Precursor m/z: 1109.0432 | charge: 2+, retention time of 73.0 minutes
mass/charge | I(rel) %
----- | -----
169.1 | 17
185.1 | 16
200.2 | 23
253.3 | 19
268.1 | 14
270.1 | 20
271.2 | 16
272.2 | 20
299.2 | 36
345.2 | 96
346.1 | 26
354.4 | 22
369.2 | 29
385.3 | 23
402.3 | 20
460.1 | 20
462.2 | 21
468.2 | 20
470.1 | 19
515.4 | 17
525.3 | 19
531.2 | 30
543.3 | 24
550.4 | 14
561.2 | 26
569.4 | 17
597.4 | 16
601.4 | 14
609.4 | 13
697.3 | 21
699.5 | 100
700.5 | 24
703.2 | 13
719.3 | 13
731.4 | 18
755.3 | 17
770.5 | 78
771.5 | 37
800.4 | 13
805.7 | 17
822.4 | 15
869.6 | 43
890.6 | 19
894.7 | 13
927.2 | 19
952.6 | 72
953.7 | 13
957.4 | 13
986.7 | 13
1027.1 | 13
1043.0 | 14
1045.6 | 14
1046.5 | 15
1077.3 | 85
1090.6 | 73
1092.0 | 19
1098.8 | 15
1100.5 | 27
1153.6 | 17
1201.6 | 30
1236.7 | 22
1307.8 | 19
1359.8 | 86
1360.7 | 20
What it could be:
  LMGAGITSDAFHM[Oxidation]VAPAADGLR [firm, 99%]
Mods: oxidation on M13 | Chemical formula: C95H153N27O30S2 | Calculated mass: 2216.0718 Da | Explained intensity: 36% | Cleavages seen: 11 of 21 | Protein match: 3-oxoacyl-(Acyl-carrier-protein) synthase 1 KasA (kasA, I7FPP0) | Protein positions: 265-286 | Species: Mycolicibacterium smegmatis | Observed mass: 2216.072 Da | Order not shown by the fragments: L1-G5, T7-S8, D9-F11, P16-A17, G20-R22
Identified fragments: y3 345.2, y4 460.1, y5 531.2, y7 699.5, y8 770.5, y9 869.6, y11 1153.6, y17^2 894.7, b6 543.3, b8 731.4, b12 1201.6, y2-18 270.1, b6-18 525.3, b11-18 1046.5, a5 402.3, a6 515.4, y7+i 700.5, y8+i 771.5

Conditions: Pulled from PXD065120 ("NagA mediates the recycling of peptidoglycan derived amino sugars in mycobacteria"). The sample analysed here came from Mycolicibacterium smegmatis. Protease used: trypsin. The mass spectrometer used for acquisition was Orbitrap Fusion. Fragment masses are of low resolution, good to about 0.5 m/z.